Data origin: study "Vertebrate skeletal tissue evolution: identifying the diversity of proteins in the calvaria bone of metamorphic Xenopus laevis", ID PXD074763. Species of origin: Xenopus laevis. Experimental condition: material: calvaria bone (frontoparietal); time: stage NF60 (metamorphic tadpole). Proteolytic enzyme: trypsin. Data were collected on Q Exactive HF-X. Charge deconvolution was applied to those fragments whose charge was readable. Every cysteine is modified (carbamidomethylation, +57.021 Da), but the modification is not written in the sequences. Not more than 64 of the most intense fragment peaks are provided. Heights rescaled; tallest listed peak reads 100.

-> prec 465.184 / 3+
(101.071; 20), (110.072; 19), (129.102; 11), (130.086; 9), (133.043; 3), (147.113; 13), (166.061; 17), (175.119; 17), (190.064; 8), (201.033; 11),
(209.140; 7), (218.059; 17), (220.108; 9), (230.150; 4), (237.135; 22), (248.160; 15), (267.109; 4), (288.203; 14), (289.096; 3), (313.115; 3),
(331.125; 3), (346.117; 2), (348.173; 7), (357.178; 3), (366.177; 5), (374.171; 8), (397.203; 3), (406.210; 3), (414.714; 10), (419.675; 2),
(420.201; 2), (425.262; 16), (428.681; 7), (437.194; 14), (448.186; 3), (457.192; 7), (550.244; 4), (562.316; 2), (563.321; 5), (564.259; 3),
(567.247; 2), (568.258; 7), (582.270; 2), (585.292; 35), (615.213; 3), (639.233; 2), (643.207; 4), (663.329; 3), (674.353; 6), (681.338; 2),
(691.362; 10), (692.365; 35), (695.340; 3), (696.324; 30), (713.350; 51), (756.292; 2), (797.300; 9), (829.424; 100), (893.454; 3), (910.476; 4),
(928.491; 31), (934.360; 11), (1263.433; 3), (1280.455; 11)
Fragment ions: 175.119 y1; 639.233 y5; 797.300 y7; 934.360 y8; 1280.455 y11; 1263.433 y11-NH3; 110.072 imm H; 133.043 imm C(cam)
Call: ICGEHGTCSCGR
Confidence: 90%
Not ruled out: n/a
Mods: only the fixed ones
Calculated monoisotopic mass: 1392.5333 Da
Intensity explained: 11%
Bonds covered: 5 of 11
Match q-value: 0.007
Residues the ladder does not order: C2-E4, G6-T7, C8-G11